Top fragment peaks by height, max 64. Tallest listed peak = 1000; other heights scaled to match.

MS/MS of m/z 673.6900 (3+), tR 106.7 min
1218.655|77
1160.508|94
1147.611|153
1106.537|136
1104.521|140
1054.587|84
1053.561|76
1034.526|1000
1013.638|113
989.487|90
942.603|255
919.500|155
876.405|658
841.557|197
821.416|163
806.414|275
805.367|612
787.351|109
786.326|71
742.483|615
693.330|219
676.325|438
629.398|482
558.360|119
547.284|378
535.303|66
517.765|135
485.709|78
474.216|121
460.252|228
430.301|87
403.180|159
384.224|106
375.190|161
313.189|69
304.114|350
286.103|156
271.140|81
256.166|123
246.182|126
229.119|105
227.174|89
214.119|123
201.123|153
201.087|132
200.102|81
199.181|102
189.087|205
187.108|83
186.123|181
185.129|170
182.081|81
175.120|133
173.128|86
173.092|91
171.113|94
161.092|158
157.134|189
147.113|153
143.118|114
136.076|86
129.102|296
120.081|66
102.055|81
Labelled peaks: y1 (147.11); y2 (246.18); y4 (430.30); y5 (558.36); y6 (629.40); y7 (742.48); y8 (841.56); y9 (942.60); y10 (1013.64); b2 (189.09); b3 (304.11); b4 (403.18); b5 (474.22); y1-H2O (129.10); b3-H2O (286.10); b9-H2O (786.33); b13-H2O (1160.51); a2 (161.09); a4 (375.19); int(AQA) (271.14); int(LAQ) (313.19); int(LAQA) (384.22)
Match: TSDVAGDGTTTATVLAQAIVK (99%)
Modified residues: none
Chemical formula: C85H147N23O33
Calculated mass: 2018.0532 Da
Mass error: -2.5 ppm
Intensity explained: 35%
Bonds covered: 13 of 20
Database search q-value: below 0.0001
Neutral mass: 2018.048 Da
Order not shown by the fragments: T1-S2, G6-T11, A18-I19

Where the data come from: Enzyme used for proteolysis: trypsin. Peptides were fragmented with HCD and the spectra were recorded on Orbitrap Exploris 480.